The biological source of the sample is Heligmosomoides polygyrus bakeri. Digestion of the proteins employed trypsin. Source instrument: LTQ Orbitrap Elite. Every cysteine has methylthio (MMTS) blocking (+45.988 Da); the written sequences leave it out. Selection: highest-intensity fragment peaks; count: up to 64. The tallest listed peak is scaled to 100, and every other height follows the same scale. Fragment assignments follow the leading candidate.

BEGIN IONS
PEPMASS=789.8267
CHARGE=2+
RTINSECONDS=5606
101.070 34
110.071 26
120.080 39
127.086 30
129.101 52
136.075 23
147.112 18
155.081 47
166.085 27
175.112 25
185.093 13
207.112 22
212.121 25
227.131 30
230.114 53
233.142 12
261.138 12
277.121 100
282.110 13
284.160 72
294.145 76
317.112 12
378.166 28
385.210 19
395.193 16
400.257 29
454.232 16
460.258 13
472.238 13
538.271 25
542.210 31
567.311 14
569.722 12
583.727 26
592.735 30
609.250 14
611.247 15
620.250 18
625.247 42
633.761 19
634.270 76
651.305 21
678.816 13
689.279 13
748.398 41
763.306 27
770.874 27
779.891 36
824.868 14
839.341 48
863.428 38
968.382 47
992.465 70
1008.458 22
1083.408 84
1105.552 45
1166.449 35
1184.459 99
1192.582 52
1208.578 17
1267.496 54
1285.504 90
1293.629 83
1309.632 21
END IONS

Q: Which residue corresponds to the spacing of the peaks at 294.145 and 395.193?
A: A difference of 101.048 is observed; it matches threonine (T), residue mass 101.048.

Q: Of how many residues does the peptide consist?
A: Its length is 13 residues.

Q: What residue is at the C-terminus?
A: Phenylalanine, written F.

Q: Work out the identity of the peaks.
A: 166.09 = y1; 294.15 = y2; 395.19 = y3; 460.26 = b4; 609.25 = b5; 839.34 = b7; 968.38 = b8; 1083.41 = b9; 542.21 = b9++; 1184.46 = b10; 592.74 = b10++; 1285.50 = b11; 277.12 = y2-NH3; 378.17 = y3-NH3; 1166.45 = b10-H2O; 583.73 = b10-H2O++; 1267.50 = b11-H2O; 101.07 = immonium Q; 120.08 = immonium F

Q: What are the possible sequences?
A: KPSFCTEEDTTQF (confidence 0.99)

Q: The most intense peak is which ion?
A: m/z 277.121 represents y2-NH3, namely the last 2 residues (QF), charge 1+ after loss of ammonia.

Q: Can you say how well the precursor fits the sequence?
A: Error +0.7 ppm vs. calculated m/z 789.8262.